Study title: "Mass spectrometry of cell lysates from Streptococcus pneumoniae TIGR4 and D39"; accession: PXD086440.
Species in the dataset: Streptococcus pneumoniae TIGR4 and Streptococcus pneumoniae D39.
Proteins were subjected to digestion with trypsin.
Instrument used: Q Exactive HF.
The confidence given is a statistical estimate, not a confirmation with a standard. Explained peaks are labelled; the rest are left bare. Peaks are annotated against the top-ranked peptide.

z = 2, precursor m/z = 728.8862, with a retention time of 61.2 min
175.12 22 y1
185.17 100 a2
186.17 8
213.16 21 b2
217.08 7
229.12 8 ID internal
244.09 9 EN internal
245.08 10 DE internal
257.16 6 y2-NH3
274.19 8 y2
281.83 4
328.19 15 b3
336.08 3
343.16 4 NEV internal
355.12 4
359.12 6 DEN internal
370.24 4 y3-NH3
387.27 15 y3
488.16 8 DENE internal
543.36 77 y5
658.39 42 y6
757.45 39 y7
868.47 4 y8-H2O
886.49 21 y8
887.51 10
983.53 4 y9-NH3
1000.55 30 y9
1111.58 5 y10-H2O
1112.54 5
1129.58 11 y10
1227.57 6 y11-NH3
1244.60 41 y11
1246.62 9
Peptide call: VIDENEVDGVIVR
Reliability: near certain
PTMs: none; Calculated monoisotopic mass: 1455.7569 Da; Error: +0.6 ppm; Species: Streptococcus pneumoniae; Measured neutral mass: 1455.758 Da; Order not fixed by the main ion series: V1-I2, G9-V10